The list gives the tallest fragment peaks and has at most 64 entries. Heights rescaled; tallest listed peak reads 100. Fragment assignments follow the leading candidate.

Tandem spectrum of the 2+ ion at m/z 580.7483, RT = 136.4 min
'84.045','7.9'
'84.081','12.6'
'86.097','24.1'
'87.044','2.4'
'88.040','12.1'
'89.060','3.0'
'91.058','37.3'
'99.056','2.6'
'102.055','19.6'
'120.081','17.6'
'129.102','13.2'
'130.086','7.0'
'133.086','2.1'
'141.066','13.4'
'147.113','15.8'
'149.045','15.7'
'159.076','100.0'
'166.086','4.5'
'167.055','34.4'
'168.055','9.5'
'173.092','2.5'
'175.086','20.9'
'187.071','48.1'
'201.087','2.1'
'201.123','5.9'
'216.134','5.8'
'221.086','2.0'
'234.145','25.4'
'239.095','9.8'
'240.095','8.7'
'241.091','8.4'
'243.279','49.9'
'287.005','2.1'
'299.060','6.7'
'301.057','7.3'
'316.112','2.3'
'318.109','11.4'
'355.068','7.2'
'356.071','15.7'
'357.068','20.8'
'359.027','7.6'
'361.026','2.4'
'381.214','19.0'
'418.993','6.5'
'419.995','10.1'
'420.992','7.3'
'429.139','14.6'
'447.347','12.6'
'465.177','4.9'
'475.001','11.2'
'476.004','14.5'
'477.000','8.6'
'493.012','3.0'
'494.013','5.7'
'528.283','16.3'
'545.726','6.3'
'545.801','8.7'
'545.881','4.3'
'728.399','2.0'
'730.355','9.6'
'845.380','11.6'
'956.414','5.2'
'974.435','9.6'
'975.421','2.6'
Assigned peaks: 147.113 y1 | 234.145 y2 | 381.214 y3 | 528.283 y4 | 730.355 y5 | 845.380 y6 | 974.435 y7 | 187.071 b2 | 316.112 b3 | 129.102 y1-18 | 130.086 y1-17 | 216.134 y2-18 | 956.414 y7-18 | 88.040 a1 | 159.076 a2 | 465.177 internal DW(ox)F | 84.045 Imm-E-18 | 84.081 Imm-K-17 | 102.055 Imm-E | 120.081 Imm-F
Call: DAEDW(ox)FFSK [0.90]
Modified residues: oxidation on W5
Formula: C54H69N11O18
Mass error: -0.1 ppm
Matched intensity: 44%
Cleavages seen: 7 of 8
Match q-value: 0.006
Protein: Keratin, type I cytoskeletal 17 (KRT17, Q04695)
Location: 270-278
Protein's organism: Homo sapiens
Order not fixed by the main ion series: D1-A2

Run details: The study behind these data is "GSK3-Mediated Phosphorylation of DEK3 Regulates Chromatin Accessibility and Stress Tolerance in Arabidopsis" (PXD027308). Source organism: Arabidopsis thaliana. Digestion of the proteins employed trypsin. Recorded with HCD fragmentation (instrument: Q Exactive).